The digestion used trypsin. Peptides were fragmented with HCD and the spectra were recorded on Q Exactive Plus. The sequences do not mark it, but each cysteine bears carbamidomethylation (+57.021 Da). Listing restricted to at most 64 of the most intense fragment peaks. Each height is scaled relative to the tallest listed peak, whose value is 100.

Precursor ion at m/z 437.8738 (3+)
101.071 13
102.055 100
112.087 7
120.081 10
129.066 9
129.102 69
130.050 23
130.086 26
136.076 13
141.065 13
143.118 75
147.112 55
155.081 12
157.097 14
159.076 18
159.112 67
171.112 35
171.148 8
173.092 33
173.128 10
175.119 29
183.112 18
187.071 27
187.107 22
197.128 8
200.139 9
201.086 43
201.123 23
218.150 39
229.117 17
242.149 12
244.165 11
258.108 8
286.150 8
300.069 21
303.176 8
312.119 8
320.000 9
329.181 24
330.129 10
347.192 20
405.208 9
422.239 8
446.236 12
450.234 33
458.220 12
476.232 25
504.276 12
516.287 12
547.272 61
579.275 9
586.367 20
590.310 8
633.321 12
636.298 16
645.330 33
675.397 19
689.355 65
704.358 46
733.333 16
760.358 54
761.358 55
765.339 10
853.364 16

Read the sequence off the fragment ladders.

The precursor at m/z 437.8738 with charge 3+ has a neutral mass of 1310.600 Da.

Reading from the C-terminal end, the y series starts at water plus a proton (19.018):
y1 147.112: +128.094 = K
y2 218.150: +71.038 = A
y3 347.192: +129.042 = E
y4 476.232: +129.040 = E
y5 547.272: +71.040 = A
y 733.333: +186.061 = a gap consistent with W, or A + D, or E + G
Final y -> MH+: 578.27 = a gap (residues unknown)

Reading from the N-terminal end, the b series starts at a proton (1.007):
b 450.234: +449.227 = a gap (residues unknown)
b 579.275: +129.041 = E
b 636.298: +57.023 = G
b 765.339: +129.041 = E

These steps get as far as [449.227]EGEAEEAK, leaving the gaps open.

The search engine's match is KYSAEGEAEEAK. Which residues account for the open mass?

KYSA weighs 449.227, for the gap of 449.227.
Calculated mass 1310.599 Da; observed 1310.600 Da.

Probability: 99%
What each peak is: y1+ = 147.112, y2+ = 218.150, y3+ = 347.192, y4+ = 476.232, y5+ = 547.272, y7+ = 733.333, b4+ = 450.234, b5+ = 579.275, b6+ = 636.298, b7+ = 765.339, y1-H2O+ = 129.102, y1-NH3+ = 130.086, y2-H2O+ = 200.139, y2-NH3+ = 201.123, y3-H2O+ = 329.181, y4-H2O+ = 458.220, a4+ = 422.239, internal AEG = 258.108, internal EAE-H2O = 312.119, internal EAE = 330.129, immonium E = 102.055, immonium Y = 136.076